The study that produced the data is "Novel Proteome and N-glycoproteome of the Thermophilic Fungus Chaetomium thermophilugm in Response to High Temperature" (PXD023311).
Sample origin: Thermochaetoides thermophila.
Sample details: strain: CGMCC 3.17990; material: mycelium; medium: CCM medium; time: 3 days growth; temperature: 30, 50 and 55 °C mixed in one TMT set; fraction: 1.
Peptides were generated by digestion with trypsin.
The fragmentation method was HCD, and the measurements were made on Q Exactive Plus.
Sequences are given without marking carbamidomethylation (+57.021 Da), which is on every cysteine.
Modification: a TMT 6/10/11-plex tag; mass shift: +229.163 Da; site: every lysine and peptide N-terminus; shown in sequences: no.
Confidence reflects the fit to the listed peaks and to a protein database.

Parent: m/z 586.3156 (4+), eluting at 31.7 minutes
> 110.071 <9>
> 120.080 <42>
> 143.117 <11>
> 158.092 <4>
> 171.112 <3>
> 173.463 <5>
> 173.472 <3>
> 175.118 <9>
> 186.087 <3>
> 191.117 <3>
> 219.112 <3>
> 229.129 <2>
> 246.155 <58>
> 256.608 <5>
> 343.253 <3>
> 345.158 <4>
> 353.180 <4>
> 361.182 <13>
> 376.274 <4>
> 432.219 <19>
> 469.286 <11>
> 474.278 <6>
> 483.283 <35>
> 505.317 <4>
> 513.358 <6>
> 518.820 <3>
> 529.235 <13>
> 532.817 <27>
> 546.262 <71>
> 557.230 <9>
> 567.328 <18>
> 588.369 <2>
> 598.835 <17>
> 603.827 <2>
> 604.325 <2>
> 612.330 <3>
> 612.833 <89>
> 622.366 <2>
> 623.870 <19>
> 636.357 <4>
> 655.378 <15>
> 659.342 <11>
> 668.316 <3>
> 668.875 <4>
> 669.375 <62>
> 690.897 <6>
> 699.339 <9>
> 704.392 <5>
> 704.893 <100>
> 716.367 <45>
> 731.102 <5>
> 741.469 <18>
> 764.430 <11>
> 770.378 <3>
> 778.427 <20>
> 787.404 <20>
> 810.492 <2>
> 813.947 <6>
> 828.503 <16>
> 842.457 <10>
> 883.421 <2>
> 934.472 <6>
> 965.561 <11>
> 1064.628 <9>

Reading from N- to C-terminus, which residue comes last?
Arginine, R.

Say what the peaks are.
m/z 175.12: y1
m/z 246.16: y2
m/z 361.18: y3
m/z 432.22: y4
m/z 546.26: y5
m/z 659.34: y6
m/z 716.37: y7
m/z 787.40: y8
m/z 934.47: y9
m/z 343.25: b1
m/z 513.36: b3
m/z 741.47: b5
m/z 828.50: b6
m/z 965.56: b7
m/z 483.28: b7^2
m/z 1064.63: b8
m/z 532.82: b8^2
m/z 612.83: b9^2
m/z 669.38: b10^2
m/z 704.89: b11^2
m/z 778.43: b12^2
m/z 813.95: b13^2
m/z 842.46: b14^2
m/z 158.09: y1-NH3
m/z 229.13: y2-NH3
m/z 529.24: y5-NH3
m/z 699.34: y7-NH3
m/z 770.38: y8-NH3
m/z 810.49: b6-H2O
m/z 474.28: b7-H2O^2
m/z 603.83: b9-H2O^2
m/z 143.12: int GL-CO
m/z 171.11: int GL
m/z 186.09: int NA
m/z 191.12: int AF-CO
m/z 219.11: int AF
m/z 345.16: int CLA
m/z 110.07: Imm-H
m/z 120.08: Imm-F
m/z 604.33: b9-H2O^2 isotope

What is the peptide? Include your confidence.
IGLIDSHVCLAFAGLNADAR - 0.99